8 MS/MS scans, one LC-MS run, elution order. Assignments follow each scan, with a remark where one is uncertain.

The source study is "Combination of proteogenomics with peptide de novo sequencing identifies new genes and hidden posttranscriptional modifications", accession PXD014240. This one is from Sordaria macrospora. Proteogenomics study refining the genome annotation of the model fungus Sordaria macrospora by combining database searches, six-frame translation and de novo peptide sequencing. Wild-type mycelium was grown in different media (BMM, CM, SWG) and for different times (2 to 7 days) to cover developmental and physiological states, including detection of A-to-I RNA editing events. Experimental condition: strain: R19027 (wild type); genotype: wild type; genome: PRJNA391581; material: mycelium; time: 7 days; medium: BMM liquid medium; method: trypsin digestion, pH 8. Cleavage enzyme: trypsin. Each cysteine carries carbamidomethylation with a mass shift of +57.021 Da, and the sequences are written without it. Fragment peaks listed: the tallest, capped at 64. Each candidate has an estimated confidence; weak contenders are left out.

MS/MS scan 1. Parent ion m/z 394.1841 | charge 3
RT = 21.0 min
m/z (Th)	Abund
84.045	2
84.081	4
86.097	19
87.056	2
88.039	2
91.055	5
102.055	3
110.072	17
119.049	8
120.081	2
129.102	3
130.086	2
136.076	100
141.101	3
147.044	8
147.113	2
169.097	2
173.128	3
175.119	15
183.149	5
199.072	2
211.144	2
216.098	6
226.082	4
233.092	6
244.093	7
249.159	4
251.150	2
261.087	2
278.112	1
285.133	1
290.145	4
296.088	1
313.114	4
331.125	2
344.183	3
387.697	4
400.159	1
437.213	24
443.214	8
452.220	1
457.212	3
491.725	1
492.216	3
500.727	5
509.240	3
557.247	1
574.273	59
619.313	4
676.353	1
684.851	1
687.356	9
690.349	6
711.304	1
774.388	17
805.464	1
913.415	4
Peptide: YNESIHFDR (very high)
Labelled peaks: E-H2O immonium 84.045, L/I immonium 86.097, N immonium 87.056, D immonium 88.039, E immonium 102.055, H immonium 110.072, F immonium 120.081, Y immonium 136.076, y1 175.119, int NE-CO 216.098, int NE-H2O 226.082, int NE 244.093, int IH 251.150, b2-NH3 261.087, b2 278.112, int HF 285.133, y2 290.145, int NES-H2O 313.114, int NES 331.125, y5^2 344.183, y6^2 387.697, int HFD 400.159, y3 437.213, y7-H2O^2 443.214, y7^2 452.220, y8-NH3^2 500.727, y8^2 509.240, y4-NH3 557.247, y4 574.273, y5 687.356, y6 774.388

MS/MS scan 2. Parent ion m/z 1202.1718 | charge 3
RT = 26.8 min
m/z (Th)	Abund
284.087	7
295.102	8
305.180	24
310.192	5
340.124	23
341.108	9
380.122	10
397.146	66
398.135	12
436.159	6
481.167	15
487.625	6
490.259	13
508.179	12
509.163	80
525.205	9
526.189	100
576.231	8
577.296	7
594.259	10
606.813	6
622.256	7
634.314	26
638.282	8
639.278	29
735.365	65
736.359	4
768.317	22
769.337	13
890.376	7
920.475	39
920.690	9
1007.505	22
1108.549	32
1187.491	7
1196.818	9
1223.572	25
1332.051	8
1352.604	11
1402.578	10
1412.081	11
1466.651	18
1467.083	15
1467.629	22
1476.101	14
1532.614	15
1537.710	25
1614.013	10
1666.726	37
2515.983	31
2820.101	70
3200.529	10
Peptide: QGGN[Deamidated]GKIEGTFDCESNNEEANEDTSGKTGSGQGTK (low); QGGNGKIEGTFDCESN[Deamidated]NEEANEDTSGKTGSGQGTK (very low); QGGNGKIEGTFDCESNN[Deamidated]EEANEDTSGKTGSGQGTK (very low)
Labelled peaks, taking the likeliest candidate: y3 305.180, b4-H2O 340.124, b4-NH3 341.108, b5-H2O 397.146, b5-NH3 398.135, y5 490.259, y6 577.296, b12-H2O^2 594.259, y7 634.314, y8 735.365, y10 920.475, y11 1007.505, y12 1108.549, y13 1223.572, y14 1352.604, y15 1466.651, y16 1537.710, y17 1666.726, y27 2820.101

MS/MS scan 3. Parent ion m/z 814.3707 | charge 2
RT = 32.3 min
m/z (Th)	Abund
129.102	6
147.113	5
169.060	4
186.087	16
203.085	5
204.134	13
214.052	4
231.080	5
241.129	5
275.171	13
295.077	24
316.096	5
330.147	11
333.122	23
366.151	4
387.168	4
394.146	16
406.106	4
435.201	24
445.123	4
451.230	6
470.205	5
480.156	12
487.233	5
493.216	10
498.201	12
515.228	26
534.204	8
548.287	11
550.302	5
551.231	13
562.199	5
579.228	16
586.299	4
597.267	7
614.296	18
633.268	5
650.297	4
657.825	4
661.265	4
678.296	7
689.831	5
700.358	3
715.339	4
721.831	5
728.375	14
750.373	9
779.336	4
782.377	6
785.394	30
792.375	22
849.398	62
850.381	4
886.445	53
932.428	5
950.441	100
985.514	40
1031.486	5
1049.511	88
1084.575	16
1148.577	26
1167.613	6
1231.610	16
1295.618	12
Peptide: GQMM[Dioxidation]VVTGPM[Oxidation]LCAGK (moderate); GQM[Dioxidation]MVVTGPM[Oxidation]LCAGK (very low)
Labelled peaks, taking the likeliest candidate: y1-H2O 129.102, y1 147.113, b2-NH3 169.060, b2 186.087, y2 204.134, y3 275.171, int MM[Dioxidation] 295.077, int MM[Dioxidation]V 394.146, y4 435.201, b4 480.156, int MM[Dioxidation]VV 493.216, y5 548.287, a5 551.231, b5-NH3 562.199, b5 579.228, a6 650.297, b6-NH3 661.265, b6 678.296, y13-CH4SO^2 689.831, y13^2 721.831, y7-CH4SO 728.375, b7 779.336, y8-CH4SO 785.394, y7 792.375, y8 849.398, y9-CH4SO 886.445, y9-H2O 932.428, y9 950.441, y10-CH4SO 985.514, y10 1049.511, y11-CH4SO 1084.575, y11 1148.577

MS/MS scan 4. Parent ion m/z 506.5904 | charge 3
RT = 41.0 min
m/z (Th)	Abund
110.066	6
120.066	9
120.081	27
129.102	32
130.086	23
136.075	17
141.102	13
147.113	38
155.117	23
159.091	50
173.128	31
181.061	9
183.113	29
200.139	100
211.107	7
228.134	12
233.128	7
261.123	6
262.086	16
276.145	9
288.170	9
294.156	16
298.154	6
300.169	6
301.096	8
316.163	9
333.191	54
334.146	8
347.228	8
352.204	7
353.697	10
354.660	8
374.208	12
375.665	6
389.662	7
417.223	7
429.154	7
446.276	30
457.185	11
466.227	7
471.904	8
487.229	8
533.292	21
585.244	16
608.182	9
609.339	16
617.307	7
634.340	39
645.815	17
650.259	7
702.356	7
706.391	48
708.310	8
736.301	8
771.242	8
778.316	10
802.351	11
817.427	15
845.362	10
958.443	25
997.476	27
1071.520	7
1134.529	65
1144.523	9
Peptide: NLGVHM[Dioxidation]QPYLWK (high)
Labelled peaks: y1-H2O 129.102, y1-NH3 130.086, Y immonium 136.075, y1 147.113, W immonium 159.091, a2 200.139, b2-NH3 211.107, b2 228.134, int PY-CO 233.128, int PY 261.123, int GVH 294.156, int LW 300.169, int HM[Dioxidation] 301.096, y2-NH3 316.163, y2 333.191, b6-NH3^2 334.146, y5^2 353.697, int PYL 374.208, int HM[Dioxidation]Q 429.154, y3 446.276, int GVHM[Dioxidation] 457.185, y4 609.339, y9^2 617.307, y10^2 645.815, y11^2 702.356, y5 706.391, y6-NH3 817.427, y7 997.476, y8 1134.529

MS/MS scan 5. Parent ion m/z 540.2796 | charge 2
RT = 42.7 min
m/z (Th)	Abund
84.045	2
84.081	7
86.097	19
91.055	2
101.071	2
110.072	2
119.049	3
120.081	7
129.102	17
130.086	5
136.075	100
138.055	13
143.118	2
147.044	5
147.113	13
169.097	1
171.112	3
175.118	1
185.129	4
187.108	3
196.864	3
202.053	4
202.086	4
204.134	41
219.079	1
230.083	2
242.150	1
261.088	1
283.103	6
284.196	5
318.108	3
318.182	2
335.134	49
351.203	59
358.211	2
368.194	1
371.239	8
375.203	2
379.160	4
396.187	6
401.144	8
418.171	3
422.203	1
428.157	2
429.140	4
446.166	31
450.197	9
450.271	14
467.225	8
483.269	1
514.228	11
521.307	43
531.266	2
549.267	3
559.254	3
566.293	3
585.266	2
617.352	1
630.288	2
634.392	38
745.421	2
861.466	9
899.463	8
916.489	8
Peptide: YD[Dehydrated]GQIAVFGK (high)
Labelled peaks: Q-NH3 immonium 84.045, K-NH3 immonium 84.081, L/I immonium 86.097, Q immonium 101.071, F immonium 120.081, y1-H2O 129.102, y1-NH3 130.086, Y immonium 136.075, int AV-CO 143.118, y1 147.113, int AV 171.112, int IA 185.129, y2-NH3 187.108, y2 204.134, int QI 242.150, b2 261.088, int D[Dehydrated]GQ 283.103, int IAV 284.196, b3 318.108, int AVF 318.182, y3 351.203, int AVFG 375.203, int D[Dehydrated]GQI 396.187, a4 418.171, b4-H2O 428.157, b4-NH3 429.140, b4 446.166, y4 450.271, y5 521.307, b5 559.254, b6 630.288, y6 634.392, y7-NH3 745.421, y9-NH3 899.463, y9 916.489

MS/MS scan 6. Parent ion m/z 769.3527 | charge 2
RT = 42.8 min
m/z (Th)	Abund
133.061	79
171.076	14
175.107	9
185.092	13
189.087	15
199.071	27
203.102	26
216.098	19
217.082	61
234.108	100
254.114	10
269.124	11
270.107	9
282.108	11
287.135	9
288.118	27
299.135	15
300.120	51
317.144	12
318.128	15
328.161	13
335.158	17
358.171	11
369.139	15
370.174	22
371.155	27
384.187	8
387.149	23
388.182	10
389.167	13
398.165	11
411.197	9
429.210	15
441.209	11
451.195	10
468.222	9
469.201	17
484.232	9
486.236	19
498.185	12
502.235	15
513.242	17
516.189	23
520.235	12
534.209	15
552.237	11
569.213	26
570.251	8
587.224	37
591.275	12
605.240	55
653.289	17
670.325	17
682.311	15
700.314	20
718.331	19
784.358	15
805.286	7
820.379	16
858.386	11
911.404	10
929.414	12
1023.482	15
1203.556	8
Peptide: DTTSEALGTAANATTN (very high)
Labelled peaks: y1 133.061, int TT-CO 175.107, int TT-H2O 185.092, a2 189.087, b2-H2O 199.071, int TT 203.102, y2-H2O 216.098, b2 217.082, y2 234.108, int NAT-H2O 269.124, int SEA-H2O 270.107, int NAT 287.135, int SEA 288.118, b3-H2O 300.120, y3-H2O 317.144, b3 318.128, int AANA 328.161, y3 335.158, int TAAN 358.171, b4-H2O 387.149, y4-H2O 388.182, y4-NH3 389.167, y5-H2O 502.235, b5-H2O 516.189, y5 520.235, b5 534.209, b6-H2O 587.224, y6 591.275, b6 605.240, b7-H2O 700.314, b7 718.331, y9 820.379, b9-H2O 858.386, b10-H2O 929.414, b13 1203.556

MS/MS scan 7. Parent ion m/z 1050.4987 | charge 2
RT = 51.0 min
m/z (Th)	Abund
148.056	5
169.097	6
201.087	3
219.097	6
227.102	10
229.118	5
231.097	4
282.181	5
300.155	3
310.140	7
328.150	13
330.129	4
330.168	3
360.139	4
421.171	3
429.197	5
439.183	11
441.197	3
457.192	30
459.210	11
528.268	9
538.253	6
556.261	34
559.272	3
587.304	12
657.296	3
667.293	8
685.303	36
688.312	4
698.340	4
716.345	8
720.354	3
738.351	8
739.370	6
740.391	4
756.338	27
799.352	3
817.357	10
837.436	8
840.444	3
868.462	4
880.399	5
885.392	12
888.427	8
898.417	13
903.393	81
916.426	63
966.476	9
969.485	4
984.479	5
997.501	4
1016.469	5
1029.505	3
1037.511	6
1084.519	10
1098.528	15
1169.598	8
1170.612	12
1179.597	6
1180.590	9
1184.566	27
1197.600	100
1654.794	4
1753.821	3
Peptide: AEEKTEEVPAIPETEVEAE (very high)
Labelled peaks: int PA 169.097, b2 201.087, y2 219.097, int PE 227.102, int EV 229.118, int TE 231.097, int PAI 282.181, int VEA 300.155, int PET-H2O 310.140, int PET 328.150, b3 330.129, int TEV 330.168, int TEE 360.139, y4-H2O 429.197, b4-NH3 441.197, int PETE 457.192, int TEEV 459.210, int PETEV 556.261, b5 559.272, int PETEVE 685.303, b6 688.312, b7-H2O 799.352, b7 817.357, a8 888.427, b8-H2O 898.417, y8 903.393, b8 916.426, y9 1016.469, b10 1084.519, a11 1169.598, b11-H2O 1179.597, y11 1184.566, b11 1197.600

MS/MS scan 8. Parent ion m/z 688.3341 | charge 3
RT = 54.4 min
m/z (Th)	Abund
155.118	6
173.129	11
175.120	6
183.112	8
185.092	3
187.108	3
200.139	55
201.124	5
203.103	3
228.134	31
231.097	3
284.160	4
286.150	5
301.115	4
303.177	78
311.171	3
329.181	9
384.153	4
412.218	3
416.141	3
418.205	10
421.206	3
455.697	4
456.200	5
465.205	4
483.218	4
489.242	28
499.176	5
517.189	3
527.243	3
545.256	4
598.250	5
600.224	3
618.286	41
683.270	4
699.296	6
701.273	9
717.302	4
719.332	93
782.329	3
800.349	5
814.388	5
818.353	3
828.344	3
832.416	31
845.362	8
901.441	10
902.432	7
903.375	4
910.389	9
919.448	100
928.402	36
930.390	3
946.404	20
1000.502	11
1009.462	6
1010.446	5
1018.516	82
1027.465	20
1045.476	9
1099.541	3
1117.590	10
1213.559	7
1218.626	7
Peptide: NLTTDN[Deamidated]GQTVVSLTEADQR (very high)
Labelled peaks: int TV-CO 173.129, y1 175.120, int TV-H2O 183.112, int TT-H2O 185.092, int VS 187.108, a2 200.139, int TV 201.124, int TT 203.103, b2 228.134, int TE 231.097, y2-NH3 286.150, int N[Deamidated]GQ 301.115, y2 303.177, b3-H2O 311.171, b3 329.181, b4-H2O 412.218, int DN[Deamidated]GQ 416.141, y3 418.205, y4 489.242, b5-H2O 527.243, b5 545.256, y5 618.286, b7-H2O 699.296, b7 717.302, y6 719.332, b8-NH3 828.344, y7 832.416, b8 845.362, y8-H2O 901.441, y8-NH3 902.432, y8 919.448, b9-H2O 928.402, b9 946.404, y9-H2O 1000.502, y9 1018.516, b10-H2O 1027.465, b10 1045.476, y10 1117.590, b12-H2O 1213.559, y11 1218.626